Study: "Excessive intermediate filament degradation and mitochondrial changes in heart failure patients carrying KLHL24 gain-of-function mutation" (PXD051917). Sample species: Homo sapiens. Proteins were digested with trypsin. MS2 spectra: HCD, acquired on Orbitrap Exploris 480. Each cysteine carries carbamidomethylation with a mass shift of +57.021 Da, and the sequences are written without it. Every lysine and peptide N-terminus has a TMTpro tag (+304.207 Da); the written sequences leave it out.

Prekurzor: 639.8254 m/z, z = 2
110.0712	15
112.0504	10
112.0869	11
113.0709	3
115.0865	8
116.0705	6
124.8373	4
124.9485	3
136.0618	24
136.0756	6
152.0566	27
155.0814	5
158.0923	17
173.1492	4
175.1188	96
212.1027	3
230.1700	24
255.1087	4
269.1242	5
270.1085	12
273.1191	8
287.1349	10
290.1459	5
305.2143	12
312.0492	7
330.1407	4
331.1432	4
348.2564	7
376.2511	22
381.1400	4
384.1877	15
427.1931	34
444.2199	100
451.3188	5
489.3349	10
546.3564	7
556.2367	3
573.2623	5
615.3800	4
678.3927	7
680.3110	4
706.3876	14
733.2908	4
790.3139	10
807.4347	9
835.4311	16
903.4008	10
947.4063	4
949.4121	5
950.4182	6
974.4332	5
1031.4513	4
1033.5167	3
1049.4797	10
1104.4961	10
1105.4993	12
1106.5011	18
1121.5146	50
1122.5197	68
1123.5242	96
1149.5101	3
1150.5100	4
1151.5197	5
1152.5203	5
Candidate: ALGCEPGDR
Confidence: 99%
PTMs: only the fixed ones; Formula: C46[13C]7H88N14[15N]2O18S; Calculated monoisotopic mass: 1277.6359 Da; Precursor mass error: +0.3 ppm; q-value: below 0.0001; Species: Homo sapiens; Measured neutral mass: 1277.636 Da
Peak annotations: {"175.1188": "y1", "290.1459": "y2", "444.2199": "y4", "573.2623": "y5", "287.1349": "y5^2", "733.2908": "y6", "790.3139": "y7", "903.4008": "y8", "376.2511": "b1", "489.3349": "b2", "546.3564": "b3", "706.3876": "b4", "835.4311": "b5", "158.0923": "y1-NH3", "273.1191": "y2-NH3", "330.1407": "y3-NH3", "427.1931": "y4-NH3", "556.2367": "y5-NH3", "348.2564": "a1", "678.3927": "a4", "807.4347": "a5", "155.0814": "internal PG", "270.1085": "internal PGD", "331.1432": "internal LGC", "112.0869": "R-NH3 immonium", "305.2143": "tag ion"}